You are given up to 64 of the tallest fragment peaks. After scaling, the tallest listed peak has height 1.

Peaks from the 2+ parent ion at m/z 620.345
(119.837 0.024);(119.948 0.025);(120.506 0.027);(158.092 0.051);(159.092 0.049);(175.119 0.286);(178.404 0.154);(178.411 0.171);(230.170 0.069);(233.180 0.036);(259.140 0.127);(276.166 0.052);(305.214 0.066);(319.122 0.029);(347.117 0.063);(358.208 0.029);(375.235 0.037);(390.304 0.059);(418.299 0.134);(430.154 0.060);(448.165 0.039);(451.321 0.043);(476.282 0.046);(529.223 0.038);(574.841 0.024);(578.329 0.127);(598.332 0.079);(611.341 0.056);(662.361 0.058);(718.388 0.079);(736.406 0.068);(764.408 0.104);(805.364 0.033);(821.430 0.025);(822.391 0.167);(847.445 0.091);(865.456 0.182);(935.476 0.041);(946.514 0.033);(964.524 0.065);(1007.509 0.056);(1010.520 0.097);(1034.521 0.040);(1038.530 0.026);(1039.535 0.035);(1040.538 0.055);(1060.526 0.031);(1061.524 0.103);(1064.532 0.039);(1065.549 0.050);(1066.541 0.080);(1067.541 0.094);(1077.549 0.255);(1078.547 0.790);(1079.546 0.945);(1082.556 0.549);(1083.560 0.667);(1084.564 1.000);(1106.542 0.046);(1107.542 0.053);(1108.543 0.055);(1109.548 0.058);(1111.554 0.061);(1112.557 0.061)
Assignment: [TMTpro]-IC[Carbamidomethyl]WTVTR 99%
Modifications: a TMTpro tag on the N-terminus and carbamidomethylation on C2
Molecular formula: C49[13C]7H91N13[15N]2O14S
Monoisotopic mass: 1238.6766 Da
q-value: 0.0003
From protein: Protein C-mannosyl-transferase DPY19L1 (DPY19L1, Q2PZI1)
Protein positions: 133-139
Species: Homo sapiens
Measured neutral mass: 1238.675 Da
Marked peaks:
mz,ion
158.092,y1-NH3
159.092,Imm-W
175.119,y1
259.140,y2-NH3
276.166,y2
305.214,whole tag
358.208,y3-NH3
375.235,y3
390.304,a1
418.299,b1
430.154,int(C[Carbamidomethyl]WT-H2O)
448.165,int(C[Carbamidomethyl]WT)
476.282,y4
578.329,b2
611.341,precursor-H2O++
662.361,y5
736.406,a3
764.408,b3
805.364,y6-NH3
822.391,y6
847.445,b4-H2O
865.456,b4
946.514,b5-H2O
964.524,b5

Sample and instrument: Sample origin: Homo sapiens. The protease here was trypsin. How were the spectra acquired? On Orbitrap Fusion Lumos, using HCD.